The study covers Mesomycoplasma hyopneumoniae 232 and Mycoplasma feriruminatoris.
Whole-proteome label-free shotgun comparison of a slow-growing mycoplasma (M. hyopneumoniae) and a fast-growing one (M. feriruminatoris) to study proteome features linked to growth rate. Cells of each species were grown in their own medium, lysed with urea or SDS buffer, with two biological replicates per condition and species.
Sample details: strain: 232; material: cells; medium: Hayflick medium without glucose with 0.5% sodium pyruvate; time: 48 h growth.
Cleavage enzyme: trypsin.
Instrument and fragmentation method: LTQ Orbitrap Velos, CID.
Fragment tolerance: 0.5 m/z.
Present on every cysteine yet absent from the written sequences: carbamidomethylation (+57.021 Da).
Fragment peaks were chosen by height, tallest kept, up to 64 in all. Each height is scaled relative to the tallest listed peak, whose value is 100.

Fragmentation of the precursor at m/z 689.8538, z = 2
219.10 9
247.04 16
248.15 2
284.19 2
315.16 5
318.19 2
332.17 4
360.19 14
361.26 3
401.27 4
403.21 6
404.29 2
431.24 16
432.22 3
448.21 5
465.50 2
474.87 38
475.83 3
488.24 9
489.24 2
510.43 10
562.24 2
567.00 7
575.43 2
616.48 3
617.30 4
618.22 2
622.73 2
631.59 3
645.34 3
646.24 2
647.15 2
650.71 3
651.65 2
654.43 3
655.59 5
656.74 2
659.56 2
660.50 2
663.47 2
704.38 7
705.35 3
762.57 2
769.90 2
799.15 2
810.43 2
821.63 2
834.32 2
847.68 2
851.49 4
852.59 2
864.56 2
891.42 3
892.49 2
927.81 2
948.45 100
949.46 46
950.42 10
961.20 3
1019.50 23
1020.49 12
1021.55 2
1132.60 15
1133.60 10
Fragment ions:
m/z 401.27: y_3 +PER
m/z 488.24: y_4 +S
m/z 617.30: y_5 +E
m/z 704.38: y_6 +S
m/z 851.49: y_7 +F
m/z 948.45: y_8 +P
m/z 474.87: y_8++
m/z 1019.50: y_9 +A
m/z 1132.60: y_10 +I
m/z 616.48: y_11++ +V
m/z 247.04: b_2 +FV
m/z 360.19: b_3 +I
m/z 431.24: b_4 +A
m/z 762.57: b_7 +PFS
m/z 891.42: b_8 +E
m/z 834.32: y_7-NH3
m/z 219.10: a_2
m/z 332.17: a_3
m/z 403.21: a_4
m/z 510.43: y_9++ or b_5-H2O
m/z 361.26: b_3 M+1
m/z 432.22: b_4 M+1
m/z 489.24: y_4 M+1
m/z 618.22: y_5 M+1
m/z 705.35: y_6 M+1
m/z 852.59: y_7 M+1
m/z 892.49: b_8 M+1
m/z 949.46: y_8 M+1
m/z 1020.49: y_9 M+1
m/z 1133.60: y_10 M+1
ID: FVIAPFSESPER
Assignment confidence: 99%
Modifications: none; Chemical formula: C64H95N15O19; Precursor error: +0.1 ppm; Intensity explained: 79%; From protein: Proline--tRNA ligase (proS, Q600Q7); Organism: Mesomycoplasma hyopneumoniae; Measured neutral mass: 1377.693 Da; Order taken from the database: P10-R12